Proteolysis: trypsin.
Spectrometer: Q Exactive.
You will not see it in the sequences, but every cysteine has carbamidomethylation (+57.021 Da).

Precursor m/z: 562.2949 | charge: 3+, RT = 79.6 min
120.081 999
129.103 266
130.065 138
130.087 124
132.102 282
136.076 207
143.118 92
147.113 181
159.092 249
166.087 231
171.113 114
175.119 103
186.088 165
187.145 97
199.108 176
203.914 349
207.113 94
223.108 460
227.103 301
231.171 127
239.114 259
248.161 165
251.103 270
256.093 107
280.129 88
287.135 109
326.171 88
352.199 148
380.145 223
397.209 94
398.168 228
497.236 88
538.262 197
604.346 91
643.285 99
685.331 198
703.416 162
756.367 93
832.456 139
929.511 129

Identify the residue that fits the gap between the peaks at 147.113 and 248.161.
The residue mass of threonine (T) is 101.048, which matches the gap of 101.048.

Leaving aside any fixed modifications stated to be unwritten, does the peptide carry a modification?
No, nothing to report.

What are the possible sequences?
{"THIADFAPEVAWVTK": "99%"}

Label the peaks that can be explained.
120.081 F immonium; 129.103 y1-18; 130.087 y1-17; 143.118 int(VA-28); 147.113 y1; 159.092 W immonium; 171.113 int(VA); 199.108 int(PE-28); 227.103 int(PE); 239.114 b2; 248.161 y2; 326.171 int(PEV); 352.199 b3; 397.209 int(APEV); 538.262 b5; 604.346 y5; 685.331 b6; 703.416 y6; 756.367 b7; 832.456 y7; 929.511 y8

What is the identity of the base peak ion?
Ion: F immonium. m/z: 120.081. Corresponds to the immonium ion of phenylalanine.

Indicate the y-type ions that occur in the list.
y1, y2, y5, y6, y7 and y8.

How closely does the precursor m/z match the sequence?
The theoretical m/z is 562.2946, which gives an error of +0.5 ppm.